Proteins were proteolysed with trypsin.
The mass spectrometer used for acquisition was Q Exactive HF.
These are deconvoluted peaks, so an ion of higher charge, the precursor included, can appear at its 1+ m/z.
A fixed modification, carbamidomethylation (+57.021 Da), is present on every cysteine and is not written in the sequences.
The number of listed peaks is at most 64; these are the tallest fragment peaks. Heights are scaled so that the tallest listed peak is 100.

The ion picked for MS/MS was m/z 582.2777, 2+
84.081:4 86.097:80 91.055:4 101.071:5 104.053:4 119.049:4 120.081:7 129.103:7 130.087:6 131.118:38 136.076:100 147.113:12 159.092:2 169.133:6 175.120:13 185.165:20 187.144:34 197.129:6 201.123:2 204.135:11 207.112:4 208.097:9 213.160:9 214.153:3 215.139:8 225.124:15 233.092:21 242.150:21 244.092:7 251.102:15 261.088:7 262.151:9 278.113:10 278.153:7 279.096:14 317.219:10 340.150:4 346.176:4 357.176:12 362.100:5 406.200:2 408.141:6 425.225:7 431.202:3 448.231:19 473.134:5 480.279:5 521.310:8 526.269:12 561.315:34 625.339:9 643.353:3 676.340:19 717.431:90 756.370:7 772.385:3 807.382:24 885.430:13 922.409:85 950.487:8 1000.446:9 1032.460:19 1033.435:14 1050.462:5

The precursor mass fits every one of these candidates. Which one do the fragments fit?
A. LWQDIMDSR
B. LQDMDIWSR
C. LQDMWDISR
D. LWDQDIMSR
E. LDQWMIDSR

B, LQDMDIWSR. How many b and y ions match? 3 for A, 10 for B, 8 for C, 3 for D and 5 for E.

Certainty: 99%
Assigned peaks:
mz,ion
175.120,y1
262.151,y2
448.231,y3
561.315,y4
676.340,y5
807.382,y6
922.409,y7
1050.462,y8
242.150,b2
357.176,b3
431.202,y3-NH3
1032.460,y8-H2O
1033.435,y8-NH3
225.124,b2-NH3
340.150,b3-NH3
214.153,a2
362.100,int. DMD
86.097,Imm-L/I
101.071,Imm-Q
104.053,Imm-M
159.092,Imm-W